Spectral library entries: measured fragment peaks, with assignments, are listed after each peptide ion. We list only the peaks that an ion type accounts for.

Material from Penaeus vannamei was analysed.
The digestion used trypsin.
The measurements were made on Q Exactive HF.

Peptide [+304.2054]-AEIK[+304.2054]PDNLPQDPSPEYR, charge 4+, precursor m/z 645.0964
748.362: 1.000 y6
525.835: 0.947 b4++
688.896: 0.522 b7++
175.119: 0.509 y1
136.076: 0.447 immonium Y
341.145: 0.353 internal PQD
564.278: 0.263 y4
327.129: 0.255 internal PDN
745.440: 0.236 b8++
338.181: 0.235 y2
505.285: 0.174 b2
1088.501: 0.172 y9
631.874: 0.165 b6++
618.376: 0.141 b3
863.382: 0.124 y7
440.212: 0.121 internal PDNL
374.684: 0.094 y6++
544.754: 0.089 y9++
102.055: 0.074 immonium E
536.242: 0.066 y9-NH3++
730.354: 0.062 y6-H2O
991.448: 0.061 y8
282.641: 0.061 y4++
651.301: 0.061 y5
Probability: 0.99

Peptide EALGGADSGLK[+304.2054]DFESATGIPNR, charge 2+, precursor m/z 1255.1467
386.214: 1.000 y3
948.510: 0.378 y15++
1091.549: 0.351 y10
815.436: 0.264 y8
175.119: 0.242 y1
369.187: 0.232 y3-NH3
1206.573: 0.231 y11
1246.143: 0.195 prec-H2O++
556.319: 0.166 y5
657.367: 0.128 y6
201.087: 0.108 b2
944.478: 0.107 y9
728.408: 0.094 y7
1098.562: 0.086 y19++
1418.745: 0.084 b12
904.990: 0.063 y14++
819.940: 0.063 y12++
410.201: 0.056 b5-H2O
1155.109: 0.053 y20++
272.134: 0.047 y2-NH3
1677.820: 0.046 b14-NH3
212.103: 0.045 internal PN
1638.872: 0.041 y12
1303.706: 0.036 b11
368.203: 0.035 y3-H2O
112.087: 0.035 immonium R-NH3
173.092: 0.034 a2
1189.550: 0.030 y11-NH3
301.114: 0.029 internal GGAD
876.483: 0.028 y13++
1041.536: 0.027 y17++
2124.075: 0.025 b19
939.503: 0.025 y15-H2O++
1070.045: 0.024 y18++
1400.731: 0.024 b12-H2O
2010.992: 0.024 b18
1808.967: 0.024 y14
596.268: 0.023 b7-H2O
183.076: 0.023 b2-H2O
382.208: 0.023 internal GIPN
614.273: 0.022 b7
926.467: 0.021 y9-H2O
289.161: 0.021 y2
927.453: 0.020 y9-NH3
853.410: 0.020 b10-H2O
158.093: 0.020 y1-NH3
Probability: 0.99